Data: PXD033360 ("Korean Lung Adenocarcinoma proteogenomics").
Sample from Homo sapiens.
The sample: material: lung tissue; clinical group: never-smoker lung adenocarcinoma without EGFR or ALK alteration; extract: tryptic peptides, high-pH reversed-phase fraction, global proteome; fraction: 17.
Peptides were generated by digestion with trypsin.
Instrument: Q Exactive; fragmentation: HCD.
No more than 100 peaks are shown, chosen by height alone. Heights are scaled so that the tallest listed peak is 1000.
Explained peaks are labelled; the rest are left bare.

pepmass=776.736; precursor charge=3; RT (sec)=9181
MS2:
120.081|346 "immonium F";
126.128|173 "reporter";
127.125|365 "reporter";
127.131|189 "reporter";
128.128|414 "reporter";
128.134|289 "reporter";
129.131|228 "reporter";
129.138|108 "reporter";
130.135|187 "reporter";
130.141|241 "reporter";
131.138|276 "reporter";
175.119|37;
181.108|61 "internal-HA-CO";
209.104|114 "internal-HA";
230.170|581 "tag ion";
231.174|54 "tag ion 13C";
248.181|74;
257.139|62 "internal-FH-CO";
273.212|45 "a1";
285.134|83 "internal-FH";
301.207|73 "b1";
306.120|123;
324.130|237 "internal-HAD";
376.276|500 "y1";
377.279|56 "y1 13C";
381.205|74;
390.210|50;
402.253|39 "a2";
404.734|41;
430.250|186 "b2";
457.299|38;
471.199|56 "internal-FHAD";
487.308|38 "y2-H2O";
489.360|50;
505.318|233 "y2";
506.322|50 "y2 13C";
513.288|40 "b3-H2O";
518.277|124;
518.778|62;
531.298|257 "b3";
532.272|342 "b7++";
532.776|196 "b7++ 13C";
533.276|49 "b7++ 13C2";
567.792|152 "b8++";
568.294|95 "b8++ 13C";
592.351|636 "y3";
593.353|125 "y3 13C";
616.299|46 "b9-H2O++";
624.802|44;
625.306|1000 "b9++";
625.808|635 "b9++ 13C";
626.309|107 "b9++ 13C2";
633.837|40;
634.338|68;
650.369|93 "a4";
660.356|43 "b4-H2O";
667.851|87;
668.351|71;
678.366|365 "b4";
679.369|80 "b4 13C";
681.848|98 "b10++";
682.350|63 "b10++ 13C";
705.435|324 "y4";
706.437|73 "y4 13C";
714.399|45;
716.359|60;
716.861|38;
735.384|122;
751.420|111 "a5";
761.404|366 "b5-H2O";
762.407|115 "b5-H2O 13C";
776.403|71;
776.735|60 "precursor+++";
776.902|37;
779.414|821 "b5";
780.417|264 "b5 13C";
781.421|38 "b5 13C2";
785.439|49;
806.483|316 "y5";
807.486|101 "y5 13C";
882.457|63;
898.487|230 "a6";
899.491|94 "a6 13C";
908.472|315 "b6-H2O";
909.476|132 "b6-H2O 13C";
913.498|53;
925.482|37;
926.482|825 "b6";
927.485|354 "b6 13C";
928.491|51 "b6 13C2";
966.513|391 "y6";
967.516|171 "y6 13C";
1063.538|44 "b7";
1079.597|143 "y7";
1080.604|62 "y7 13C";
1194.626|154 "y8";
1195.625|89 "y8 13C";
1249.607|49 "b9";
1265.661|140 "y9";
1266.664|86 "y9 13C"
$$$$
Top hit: [+229.1629]-AETFTFHADIC[+57.0215]TLSEK[+229.1629]
How sure: 99%
Also possible: none
Molecular formula: C98[13C]8H164N22[15N]2O32S; Intensity explained: 91%; Protein: Albumin (ALB, P02768); Residues: 528-543; Taxon: Homo sapiens; Precursor neutral mass: 2327.186 Da; Cleavage: one end was not made by the enzyme; Residues the ladder does not order: none